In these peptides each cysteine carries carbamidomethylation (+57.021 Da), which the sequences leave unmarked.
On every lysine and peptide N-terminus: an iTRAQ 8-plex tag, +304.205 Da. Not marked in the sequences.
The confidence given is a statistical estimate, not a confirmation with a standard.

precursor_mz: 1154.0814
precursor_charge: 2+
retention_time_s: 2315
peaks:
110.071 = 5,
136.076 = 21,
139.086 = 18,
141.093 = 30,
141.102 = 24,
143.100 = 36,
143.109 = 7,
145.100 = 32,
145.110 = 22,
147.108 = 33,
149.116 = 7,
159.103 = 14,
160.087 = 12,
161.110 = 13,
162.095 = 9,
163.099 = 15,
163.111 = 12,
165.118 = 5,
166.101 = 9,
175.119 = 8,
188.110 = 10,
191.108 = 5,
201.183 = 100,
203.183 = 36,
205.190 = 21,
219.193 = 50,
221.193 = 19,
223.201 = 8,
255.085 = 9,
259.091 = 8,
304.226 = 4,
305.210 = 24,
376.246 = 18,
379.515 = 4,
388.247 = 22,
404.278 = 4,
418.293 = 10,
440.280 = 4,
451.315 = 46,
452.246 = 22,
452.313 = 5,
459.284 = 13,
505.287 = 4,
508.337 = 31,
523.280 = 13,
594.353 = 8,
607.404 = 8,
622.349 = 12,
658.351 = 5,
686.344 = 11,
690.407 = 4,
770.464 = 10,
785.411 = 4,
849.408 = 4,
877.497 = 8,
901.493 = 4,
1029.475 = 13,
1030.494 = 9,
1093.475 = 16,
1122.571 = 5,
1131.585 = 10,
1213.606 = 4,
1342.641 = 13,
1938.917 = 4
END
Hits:
* M(ox)AYYEDLAEMYVGK - 90%
Modified residues: oxidation on M1
Theoretical neutral mass: 2306.1424 Da
Precursor error: +2.5 ppm
Taxon: Microcystis aeruginosa
Precursor neutral mass: 2306.148 Da
Order not fixed by the main ion series: E5-D6, L7-M10
Explained peaks: 136.076 Y immonium, 305.210 intact tag, 451.315 y1, 452.246 b1, 459.284 b2-CH4SO, 508.337 y2, 523.280 b2, 607.404 y3, 622.349 b3-CH4SO, 658.351 a3, 686.344 b3, 770.464 y4, 785.411 b4-CH4SO, 849.408 b4, 1029.475 b6-CH4SO, 1093.475 b6, 1342.641 b9-CH4SO

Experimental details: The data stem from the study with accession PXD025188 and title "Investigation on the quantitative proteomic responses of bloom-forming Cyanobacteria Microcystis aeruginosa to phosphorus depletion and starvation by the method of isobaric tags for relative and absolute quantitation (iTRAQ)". The sample was obtained from Microcystis aeruginosa. Sample details: strain: FACHB-905; material: cells; medium: BG-11 with varied phosphorus; time: 7 days; mixed conditions: phosphorus 5.4 mg/L (2 replicates), 0.054 mg/L (3 replicates), 0 mg/L (3 replicates); fraction: SCX fraction 5. Proteins were cut into peptides with trypsin. MS instrument: Q Exactive HF | fragmentation: HCD.